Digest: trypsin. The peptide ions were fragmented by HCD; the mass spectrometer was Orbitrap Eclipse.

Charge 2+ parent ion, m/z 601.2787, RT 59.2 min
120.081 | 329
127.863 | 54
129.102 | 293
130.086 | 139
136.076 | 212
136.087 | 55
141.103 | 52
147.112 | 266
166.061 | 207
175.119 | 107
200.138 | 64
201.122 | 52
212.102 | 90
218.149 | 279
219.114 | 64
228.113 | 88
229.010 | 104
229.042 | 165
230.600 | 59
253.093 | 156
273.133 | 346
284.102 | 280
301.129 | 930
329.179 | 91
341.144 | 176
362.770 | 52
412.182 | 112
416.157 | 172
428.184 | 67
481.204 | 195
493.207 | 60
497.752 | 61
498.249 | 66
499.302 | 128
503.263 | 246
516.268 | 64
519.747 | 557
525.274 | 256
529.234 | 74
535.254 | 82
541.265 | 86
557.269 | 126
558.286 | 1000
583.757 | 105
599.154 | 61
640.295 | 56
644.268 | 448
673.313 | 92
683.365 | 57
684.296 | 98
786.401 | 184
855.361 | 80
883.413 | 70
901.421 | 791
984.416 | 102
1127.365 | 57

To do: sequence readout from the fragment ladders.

Precursor m/z 601.2787, charge 2+, neutral mass 1200.543 Da.

The y series goes from the C-terminus, and its starting value is water plus a proton (19.018):
y1 147.112: +128.094 = K
y2 218.149: +71.037 = A
y ion 558.286: +340.137 = a gap of unknown composition
y ion 673.313: +115.027 = D
y ion 786.401: +113.088 = L/I
y ion 901.421: +115.020 = D
Last y ion to whole peptide (MH+): 300.13 = a gap that may be H + Y, or N + W (this step gives no order)

Starting from a proton (1.007), the b series reads from the N-terminus:
b2 301.129: +300.122 = a gap that may be H + Y, or N + W (this step gives no order)
b3 416.157: +115.028 = D
b4 529.234: +113.077 = L/I
b5 644.268: +115.034 = D
b7 855.361: +211.093 = a gap that may be N + P (this step gives no order)
b8 984.416: +129.055 = E
From the last b ion up to MH+ less water: 199.12 = a gap that may be A + K (this step gives no order)

What the steps support is {300.122}DLD{211.093}EAK; they leave the rest open. L = Leu or Ile.

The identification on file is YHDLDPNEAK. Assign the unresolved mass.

300.122 = YH (calculated 300.122)
211.093 = PN (calculated 211.096)
Total: 1200.541 Da calculated, 1200.543 Da from the precursor.

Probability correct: 99%
Fragment annotation:
147.112,y1
218.149,y2
558.286,y5
673.313,y6
786.401,y7
901.421,y8
519.747,y9^2+
301.129,b2
416.157,b3
529.234,b4
644.268,b5
855.361,b7
428.184,b7^2+
984.416,b8
129.102,y1-H2O
130.086,y1-NH3
200.138,y2-H2O
201.122,y2-NH3
329.179,y3-H2O
541.265,y5-NH3
883.413,y8-H2O
273.133,a2
212.102,PN internal
253.093,HD internal
341.144,PNE internal
412.182,PNEA internal
481.204,HDLD internal
136.076,imm Y